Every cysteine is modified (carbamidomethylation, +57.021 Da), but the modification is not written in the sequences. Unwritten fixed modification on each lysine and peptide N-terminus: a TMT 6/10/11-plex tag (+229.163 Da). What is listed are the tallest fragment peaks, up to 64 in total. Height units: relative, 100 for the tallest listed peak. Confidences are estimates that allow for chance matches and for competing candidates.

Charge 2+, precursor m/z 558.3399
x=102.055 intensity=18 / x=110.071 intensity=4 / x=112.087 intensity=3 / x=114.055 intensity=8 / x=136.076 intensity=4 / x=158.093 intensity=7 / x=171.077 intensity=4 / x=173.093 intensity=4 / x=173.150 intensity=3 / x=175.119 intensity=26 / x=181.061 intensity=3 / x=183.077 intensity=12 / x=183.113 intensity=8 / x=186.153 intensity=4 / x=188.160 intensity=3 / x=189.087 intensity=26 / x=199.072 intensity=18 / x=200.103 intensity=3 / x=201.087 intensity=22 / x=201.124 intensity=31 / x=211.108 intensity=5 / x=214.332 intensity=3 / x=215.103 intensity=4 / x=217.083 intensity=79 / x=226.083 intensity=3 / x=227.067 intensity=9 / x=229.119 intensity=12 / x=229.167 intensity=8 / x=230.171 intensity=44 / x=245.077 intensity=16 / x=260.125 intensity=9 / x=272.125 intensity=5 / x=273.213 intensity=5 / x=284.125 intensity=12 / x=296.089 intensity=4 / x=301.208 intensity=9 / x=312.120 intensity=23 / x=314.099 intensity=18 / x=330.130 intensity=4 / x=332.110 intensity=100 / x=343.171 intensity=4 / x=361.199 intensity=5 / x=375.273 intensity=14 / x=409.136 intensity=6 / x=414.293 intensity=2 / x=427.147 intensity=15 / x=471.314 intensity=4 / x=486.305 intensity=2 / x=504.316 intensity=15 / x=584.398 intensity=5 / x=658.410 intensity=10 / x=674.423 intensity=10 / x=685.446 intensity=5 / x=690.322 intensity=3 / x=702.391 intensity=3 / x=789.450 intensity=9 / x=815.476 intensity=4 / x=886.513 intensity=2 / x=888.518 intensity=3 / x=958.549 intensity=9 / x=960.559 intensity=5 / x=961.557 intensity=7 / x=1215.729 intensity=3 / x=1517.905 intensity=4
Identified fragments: y1 175.119, y7 702.391, y8 815.476, b1 301.208, b2 414.293, b3 471.314, b4 584.398, b5 685.446, y1-NH3 158.093, y3-NH3 343.171, a1 273.213, immonium R-NH3 112.087, cleaved tag 230.171
Peptide matches:
1. ALGLTANAR [90%]
Mods: only the fixed ones | Calculated monoisotopic mass: 1114.6661 Da | Precursor error: -0.8 ppm | Intensity explained: 17% | Bond coverage: 6 of 8 | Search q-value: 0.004 | Protein: Calmodulin-regulated spectrin-associated protein 1 (CAMSAP1, Q5T5Y3) | Residues: 566-574 | Observed mass: 1114.665 Da

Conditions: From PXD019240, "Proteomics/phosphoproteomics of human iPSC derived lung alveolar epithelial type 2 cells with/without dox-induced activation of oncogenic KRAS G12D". Species sampled: Homo sapiens. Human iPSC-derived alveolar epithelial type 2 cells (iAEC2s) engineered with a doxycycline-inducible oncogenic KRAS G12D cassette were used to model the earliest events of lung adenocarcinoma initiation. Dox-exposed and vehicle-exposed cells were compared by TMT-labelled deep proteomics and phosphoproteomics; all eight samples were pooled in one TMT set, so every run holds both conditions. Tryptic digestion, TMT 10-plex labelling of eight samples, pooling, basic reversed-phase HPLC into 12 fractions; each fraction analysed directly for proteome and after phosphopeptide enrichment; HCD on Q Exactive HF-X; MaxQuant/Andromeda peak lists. The sample: strain: iPSC line with NKX2-1 GFP and SFTPC tdTomato reporters; material: iPSC-derived alveolar epithelial type 2 cells; genotype: doxycycline-inducible KRAS G12D in AAVS1; extract: whole proteome; tmt mix: doxycycline vs vehicle. Digestion enzyme: trypsin. Instrument = Q Exactive HF-X. Fragment peaks have been charge-reduced to 1+ wherever their charge could be determined.